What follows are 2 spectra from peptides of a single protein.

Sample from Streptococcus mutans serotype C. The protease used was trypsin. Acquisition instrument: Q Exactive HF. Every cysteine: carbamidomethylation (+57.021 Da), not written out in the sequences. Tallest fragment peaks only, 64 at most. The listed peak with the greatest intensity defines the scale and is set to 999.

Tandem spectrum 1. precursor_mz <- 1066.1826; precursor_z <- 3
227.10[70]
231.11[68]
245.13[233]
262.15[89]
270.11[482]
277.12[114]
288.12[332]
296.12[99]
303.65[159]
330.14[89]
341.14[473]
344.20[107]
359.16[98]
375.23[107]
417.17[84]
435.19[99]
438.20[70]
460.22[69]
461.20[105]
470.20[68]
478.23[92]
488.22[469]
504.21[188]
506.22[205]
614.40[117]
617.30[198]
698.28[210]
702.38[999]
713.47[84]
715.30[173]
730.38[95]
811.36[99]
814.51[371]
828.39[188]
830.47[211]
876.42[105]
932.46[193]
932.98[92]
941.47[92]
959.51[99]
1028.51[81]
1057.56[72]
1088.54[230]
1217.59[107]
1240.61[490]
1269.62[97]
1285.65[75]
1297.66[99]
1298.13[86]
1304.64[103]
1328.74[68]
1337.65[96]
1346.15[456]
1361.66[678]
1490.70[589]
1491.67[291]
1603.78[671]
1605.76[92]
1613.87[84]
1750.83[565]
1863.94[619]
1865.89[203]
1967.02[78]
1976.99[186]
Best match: GTEFAPNPENYILFLEGSEEEKPTEISR
Chance of being right: 99%
Peaks accounted for: {"227.10": "internal PE", "262.15": "y2", "270.11": "b3-H2O", "277.12": "internal EF", "288.12": "b3", "341.14": "internal NPE", "375.23": "y3", "417.17": "b4-H2O", "435.19": "b4", "438.20": "internal PNPE", "478.23": "a5", "488.22": "b5-H2O", "504.21": "internal PENY", "506.22": "b5", "617.30": "internal PENYI", "702.38": "y6", "715.30": "internal PNPENY", "730.38": "internal PENYIL", "830.47": "y7", "932.46": "y16^2+", "959.51": "y8", "1088.54": "y9", "1217.59": "y10", "1240.61": "y21^2+", "1297.66": "y22^2+", "1304.64": "y11", "1337.65": "y23-NH3^2+", "1346.15": "y23^2+", "1361.66": "y12", "1490.70": "y13", "1603.78": "y14", "1750.83": "y15", "1863.94": "y16", "1976.99": "y17"}

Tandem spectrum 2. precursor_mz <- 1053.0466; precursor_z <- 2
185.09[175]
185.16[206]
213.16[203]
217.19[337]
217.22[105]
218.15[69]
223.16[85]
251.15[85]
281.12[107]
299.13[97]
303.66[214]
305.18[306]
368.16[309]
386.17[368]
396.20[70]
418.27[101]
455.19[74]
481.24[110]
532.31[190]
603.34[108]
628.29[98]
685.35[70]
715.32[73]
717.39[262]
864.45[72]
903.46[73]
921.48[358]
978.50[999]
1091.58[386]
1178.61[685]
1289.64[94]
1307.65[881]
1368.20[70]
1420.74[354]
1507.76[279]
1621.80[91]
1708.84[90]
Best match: VLSPSNSIESLGGFNANLSAK
Chance of being right: 99%
Peaks accounted for: {"185.09": "internal SP", "185.16": "a2", "213.16": "b2", "218.15": "y2", "281.12": "internal PSN-H2O", "299.13": "internal PSN", "305.18": "y3", "386.17": "internal SPSN", "418.27": "y4", "481.24": "y10-NH3^2+", "532.31": "y5", "603.34": "y6", "685.35": "b7", "717.39": "y7", "864.45": "y8", "903.46": "y18^2+", "921.48": "y9", "978.50": "y10", "1091.58": "y11", "1178.61": "y12", "1289.64": "y13-H2O", "1307.65": "y13", "1420.74": "y14", "1507.76": "y15", "1621.80": "y16", "1708.84": "y17"}

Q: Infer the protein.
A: LD-carboxypeptidase (IGS65_006985, A0AAX1K178).

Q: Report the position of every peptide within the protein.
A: VLSPSNSIESLGGFNANLSAK (12-32), GTEFAPNPENYILFLEGSEEEKPTEISR (210-237).

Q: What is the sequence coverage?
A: They cover 49 of 318 residues (15%).